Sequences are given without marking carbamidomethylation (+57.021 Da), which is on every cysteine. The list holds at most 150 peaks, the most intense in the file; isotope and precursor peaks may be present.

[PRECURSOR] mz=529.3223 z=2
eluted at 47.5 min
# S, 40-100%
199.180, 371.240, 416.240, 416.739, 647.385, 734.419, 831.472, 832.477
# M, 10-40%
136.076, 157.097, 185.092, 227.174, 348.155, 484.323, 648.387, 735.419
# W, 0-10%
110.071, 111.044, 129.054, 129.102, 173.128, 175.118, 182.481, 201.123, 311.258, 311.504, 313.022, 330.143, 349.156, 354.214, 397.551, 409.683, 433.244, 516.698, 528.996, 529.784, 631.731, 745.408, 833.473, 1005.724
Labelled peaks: y1 +R 175.118, y3 +PV 371.240, y4 +I 484.323, y5 +Y 647.385, y6 +S 734.419, y7 +P 831.472, y7²⁺ 416.240, b2 +IL 227.174, y3-NH3 354.214, a2 199.180, int(PS-CO) 157.097, int(PS) 185.092, int(PSY-H2O) 330.143, int(PSY) 348.155, Y immonium 136.076, int(PSY) 13C 349.156, y7²⁺ 13C 416.739, y5 13C 648.387, y6 13C 735.419, y7 13C 832.477, y7 13C2 833.473
Leading candidate: ILPSYIPVR [very high, 99%]
Modified residues: none
Formula: C51H84N12O12
Calculated mass: 1056.6332 Da
Backbone bonds with an ion: 6 of 8
Source protein: Gamma-tubulin complex component 4 (TUBGCP4, Q9UGJ1)
Organism: Homo sapiens
Measured neutral mass: 1056.630 Da

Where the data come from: Organism: Homo sapiens. MS2 fragmentation method: HCD.